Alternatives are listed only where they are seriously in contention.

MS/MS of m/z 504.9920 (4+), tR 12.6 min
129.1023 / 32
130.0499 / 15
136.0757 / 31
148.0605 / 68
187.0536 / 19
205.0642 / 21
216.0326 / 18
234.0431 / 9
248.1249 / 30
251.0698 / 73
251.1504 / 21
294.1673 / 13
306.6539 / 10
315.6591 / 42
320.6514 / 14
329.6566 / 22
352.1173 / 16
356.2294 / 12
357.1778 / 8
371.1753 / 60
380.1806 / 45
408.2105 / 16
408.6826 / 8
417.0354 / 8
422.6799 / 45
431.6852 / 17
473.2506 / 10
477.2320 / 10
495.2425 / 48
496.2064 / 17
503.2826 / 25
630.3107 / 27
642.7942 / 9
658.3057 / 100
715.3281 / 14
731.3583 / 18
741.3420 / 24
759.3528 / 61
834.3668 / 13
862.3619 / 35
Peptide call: LHGEGSSSGKATGDETGAKVE - low, 60%
Measured neutral mass: 2015.939 Da
Annotated peaks: 130.0499 -> y1-H2O, 148.0605 -> y1, 251.1504 -> b2, 503.2826 -> y5, 642.7942 -> b14^2

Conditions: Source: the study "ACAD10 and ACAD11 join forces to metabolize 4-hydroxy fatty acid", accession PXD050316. Sample: Homo sapiens. The study examines how ACAD10 and ACAD11 metabolize 4-hydroxy fatty acids and how ACAD10 is internally cleaved during maturation. This dataset contains proteomic analysis of HA-tagged ACAD10 pulled down from HepG2 cells, used to map the internal cleavage site of ACAD10 by searching with trypsin or GluC (semi-specific) digestion settings. Experimental condition: material: cell lysate affinity pull-down; extract: anti-HA pull-down. Proteins were cut into peptides with Glu-C. Mass spectrometer: Orbitrap Fusion Lumos. Fragmentation method: HCD.